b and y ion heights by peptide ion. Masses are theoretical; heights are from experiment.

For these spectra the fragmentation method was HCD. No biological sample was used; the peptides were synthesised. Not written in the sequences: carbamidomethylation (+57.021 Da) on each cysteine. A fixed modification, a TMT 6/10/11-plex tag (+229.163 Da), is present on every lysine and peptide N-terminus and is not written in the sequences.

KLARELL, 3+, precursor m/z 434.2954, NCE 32
132.102 999 y1
245.186 230 y2
294.218 615 b1++
350.760 691 b2++
386.278 846 b3++
464.329 154 b4++
528.850 154 b5++
530.330 230 y4
601.367 461 y5
714.451 615 y6

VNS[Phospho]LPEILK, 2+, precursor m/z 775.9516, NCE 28
329.239 330 b1
376.276 430 y1
443.282 210 b2
489.360 240 y2
602.444 160 y3
610.280 30 b3
723.364 60 b4
731.486 40 y4
828.539 999 y5
941.623 430 y6
949.459 70 b6
1062.543 70 b7
1108.622 40 y7
1175.627 70 b8
1222.665 60 y8

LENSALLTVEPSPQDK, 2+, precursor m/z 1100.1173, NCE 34
343.254 190 b1
376.276 959 y1
472.297 250 b2
491.303 130 y2
586.340 170 b3
673.372 220 b4
716.414 689 y4
744.409 450 b5
803.446 80 y5
857.493 679 b6
900.499 999 y6
970.577 509 b7
1029.541 280 y7
1071.625 310 b8
1128.610 160 y8
1170.693 120 b9
1229.657 290 y9
1299.736 440 b10
1342.742 190 y10
1455.826 70 y11
1483.821 50 b12

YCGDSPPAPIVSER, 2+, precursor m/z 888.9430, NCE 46
175.119 759 y1
304.162 100 y2
391.194 130 y3
393.234 410 b1
490.262 110 y4
553.264 220 b2
603.346 30 y5
610.286 140 b3
700.399 160 y6
725.313 999 b4
771.436 40 y7
812.345 619 b5
868.489 100 y8
909.397 80 b6
965.541 190 y9
1006.450 30 b7
1052.573 250 y10
1077.487 80 b8
1384.653 20 y13

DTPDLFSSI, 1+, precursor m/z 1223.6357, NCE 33
345.197 290 b1
446.245 370 b2
543.298 30 b3
658.325 999 b4
771.409 430 b5
778.398 50 y7
918.477 340 b6
1005.509 140 b7
1092.541 100 b8

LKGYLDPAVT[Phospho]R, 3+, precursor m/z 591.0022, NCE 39
175.119 70 y1
343.254 50 b1
350.760 30 b2++
379.270 40 b3++
460.802 110 b4++
517.344 60 b5++
574.858 999 b6++
623.384 30 b7++
658.903 70 b8++
708.437 10 b9++
920.597 10 b4
1148.708 10 b6

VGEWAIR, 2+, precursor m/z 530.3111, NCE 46
175.119 869 y1
288.203 70 y2
329.239 180 b1
359.240 70 y3
386.260 180 b2
515.303 999 b3
545.319 220 y4
701.382 400 b4
731.383 130 y6
772.419 140 b5

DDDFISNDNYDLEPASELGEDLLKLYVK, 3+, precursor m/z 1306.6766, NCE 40
345.197 130 b1
376.276 320 y1
460.224 260 b2
475.344 140 y2
554.878 50 y5++
575.251 999 b3
611.420 30 y6++
638.407 210 y3
667.962 140 y7++
722.319 669 b4
725.476 20 y8++
751.492 210 y4
789.997 20 y9++
818.508 30 y10++
835.404 519 b5
875.050 40 y11++
922.436 140 b6
983.087 20 y13++
1036.479 90 b7
1067.132 70 y15++
1108.749 110 y5
1151.505 230 b8
1221.833 60 y6
1265.548 110 b9
1334.918 40 y7
1428.612 10 b10
1449.944 20 y8
1543.639 80 b11
1636.009 30 y10
1656.723 10 b12
1785.765 20 b13

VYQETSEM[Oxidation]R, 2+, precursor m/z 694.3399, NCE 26
175.119 240 y1
322.154 669 y2
329.239 559 b1
492.302 150 b2
538.229 40 y4
620.361 90 b3
639.277 250 y5
749.403 400 b4
768.319 90 y6
850.451 170 b5
896.378 120 y7
937.483 90 b6
1059.441 460 y8
1066.525 999 b7
1213.561 130 b8

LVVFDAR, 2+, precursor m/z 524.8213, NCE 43
175.119 190 y1
246.156 999 y2
343.254 250 b1
361.183 10 y3
442.323 250 b2
508.251 10 y4
541.391 170 b3
607.320 20 y5
688.460 30 b4
706.388 30 y6
803.486 150 b5

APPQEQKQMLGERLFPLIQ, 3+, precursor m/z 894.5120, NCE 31
147.076 300 y1
260.160 230 y2
301.207 999 b1
398.260 60 b2
470.297 220 y4
617.366 30 y5
619.369 130 b7++
623.371 40 b4
683.398 160 b8++
748.918 120 b9++
752.414 80 b5
805.460 150 b10++
833.971 20 b11++
880.473 50 b6
886.551 80 y7
898.492 80 b12++
901.532 60 y13++
965.561 90 y14++
976.543 30 b13++
1015.594 20 y8
1030.082 20 y15++
1033.085 30 b14++
1072.615 60 y9
1106.619 150 b15++
1142.638 100 y17++
1185.699 40 y10
1191.164 719 y18++
1211.688 140 b17++
1268.230 90 b18++
1316.740 40 y11
1444.798 30 y12

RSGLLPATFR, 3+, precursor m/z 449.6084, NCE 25
175.119 310 y1
193.639 50 b1++
237.155 50 b2++
265.666 50 b3++
296.166 559 y5++
322.208 150 b4++
352.708 50 y6++
378.750 519 b5++
423.235 90 y3
427.276 70 b6++
462.795 200 b7++
494.272 130 y4
513.319 500 b8++
586.853 270 b9++
591.325 999 y5
643.409 80 b4
704.409 80 y6
756.493 150 b5
817.493 20 y7
874.515 40 y8
1025.630 40 b8

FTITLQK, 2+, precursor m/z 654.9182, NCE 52
376.276 330 y1
377.239 999 b1
478.286 709 b2
504.334 140 y2
591.370 190 b3
617.418 60 y3
692.418 120 b4
718.466 40 y4
805.502 10 b5

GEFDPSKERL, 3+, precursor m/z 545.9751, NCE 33
288.203 10 y2
416.234 10 b2
479.798 999 y6++
674.861 10 b8++
678.330 440 b4